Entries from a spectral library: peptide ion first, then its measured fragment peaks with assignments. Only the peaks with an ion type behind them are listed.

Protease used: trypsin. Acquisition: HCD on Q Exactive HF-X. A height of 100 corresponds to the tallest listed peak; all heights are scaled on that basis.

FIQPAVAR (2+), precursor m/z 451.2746
101.073 <25%> [immonium Q]; 120.083 <44%> [immonium F]; 141.104 <2%> [internal-PA-28]
143.120 <7%> [internal-AV-28]; 158.094 <4%> [y1-17]; 169.100 <3%> [internal-PA]
171.115 <2%> [internal-AV]; 175.121 <42%> [y1]; 229.133 <2%> [y2-17]
233.168 <63%> [a2]; 242.152 <4%> [internal-IQ]; 246.159 <14%> [y2]
257.164 <4%> [y5(2+)]; 261.163 <15%> [b2]; 268.169 <4%> [internal-PAV]
339.206 <2%> [internal-IQP]; 345.230 <4%> [y3]; 389.221 <3%> [b3]
416.267 <11%> [y4]; 496.296 <4%> [y5-17]; 513.321 <100%> [y5]
624.356 <16%> [y6-17]; 641.381 <40%> [y6]
P(correct): 99%

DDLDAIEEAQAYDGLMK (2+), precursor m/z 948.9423
104.055 <10%> [immonium M]; 129.104 <14%> [y1-18]; 130.088 <7%> [y1-17]
136.077 <6%> [immonium Y]; 147.115 <17%> [y1]; 157.135 <6%> [internal-AI-28]
185.131 <6%> [internal-AI]; 187.074 <6%> [internal-DA]; 201.126 <6%> [internal-DL-28]
203.069 <7%> [a2]; 229.121 <17%> [internal-DL]; 231.064 <25%> [b2]
278.157 <23%> [y2]; 300.160 <24%> [internal-LDA]; 316.155 <7%> [a3]
326.137 <6%> [b3-18]; 344.150 <33%> [b3]; 415.188 <15%> [internal-DLDA]
429.205 <6%> [internal-DAIE]; 441.166 <13%> [b4-18]; 448.265 <44%> [y4]
459.178 <51%> [b4]; 512.205 <17%> [b5-18]; 530.216 <100%> [b5]
563.294 <27%> [y5]; 615.307 <8%> [a6]; 625.296 <5%> [b6-18]
643.303 <19%> [b6]; 726.358 <30%> [y6]; 772.342 <7%> [b7]
797.397 <37%> [y7]; 908.431 <14%> [y8-17]; 925.453 <22%> [y8]
996.495 <40%> [y9]; 1107.526 <7%> [y10-18]; 1125.538 <38%> [y10]
1236.569 <10%> [y11-18]; 1237.567 <11%> [y11-17]; 1254.583 <85%> [y11]
1367.670 <30%> [y12]; 1438.702 <12%> [y13]; 1553.732 <8%> [y14]
P(correct): 99%